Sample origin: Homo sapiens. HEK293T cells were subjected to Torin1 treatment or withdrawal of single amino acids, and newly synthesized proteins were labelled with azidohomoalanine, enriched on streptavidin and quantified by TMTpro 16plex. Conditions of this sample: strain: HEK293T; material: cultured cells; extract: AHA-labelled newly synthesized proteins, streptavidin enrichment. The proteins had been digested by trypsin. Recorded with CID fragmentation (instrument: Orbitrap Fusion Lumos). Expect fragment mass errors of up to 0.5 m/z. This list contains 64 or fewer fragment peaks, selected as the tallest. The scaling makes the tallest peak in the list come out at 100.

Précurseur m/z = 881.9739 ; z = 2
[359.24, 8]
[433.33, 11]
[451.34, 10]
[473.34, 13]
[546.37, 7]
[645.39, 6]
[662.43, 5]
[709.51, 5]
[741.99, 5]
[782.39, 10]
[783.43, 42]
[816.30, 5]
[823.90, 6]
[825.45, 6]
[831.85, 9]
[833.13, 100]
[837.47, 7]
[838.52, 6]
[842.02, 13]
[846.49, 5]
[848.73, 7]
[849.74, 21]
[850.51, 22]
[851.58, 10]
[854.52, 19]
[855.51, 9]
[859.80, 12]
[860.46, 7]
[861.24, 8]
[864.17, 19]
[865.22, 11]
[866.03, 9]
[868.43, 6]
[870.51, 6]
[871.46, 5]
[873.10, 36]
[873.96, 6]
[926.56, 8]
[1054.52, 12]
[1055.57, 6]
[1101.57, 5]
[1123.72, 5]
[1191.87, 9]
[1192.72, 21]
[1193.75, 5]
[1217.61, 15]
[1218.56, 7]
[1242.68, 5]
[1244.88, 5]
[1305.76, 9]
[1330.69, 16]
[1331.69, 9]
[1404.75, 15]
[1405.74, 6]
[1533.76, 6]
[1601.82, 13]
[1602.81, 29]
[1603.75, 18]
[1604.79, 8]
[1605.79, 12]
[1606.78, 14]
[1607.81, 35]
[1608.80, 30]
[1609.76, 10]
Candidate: [TMTpro]-QIYQTYGFVPSR (almost certain, 99%)
Molecular formula: C76[13C]7H124N18[15N]2O22; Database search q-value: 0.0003; Source protein: Heat shock 70 kDa protein 13 (HSPA13, P48723); Neutral mass: 1761.933 Da
What each peak is: parent-H2O²⁺ at 873.10, y11 at 1330.69, b9 at 1404.75, y10 at 1217.61, y9 at 1054.52, b1 at 433.33, y11+i at 1331.69, b8 at 1305.76, y8 at 926.56, y3 at 359.24, b2 at 546.37, y10+i at 1218.56, b4 at 837.47, y7 at 825.45, y6-NH3 at 645.39, y9+i at 1055.57, b9+i at 1405.74, y6 at 662.43, b3 at 709.51, b6 at 1101.57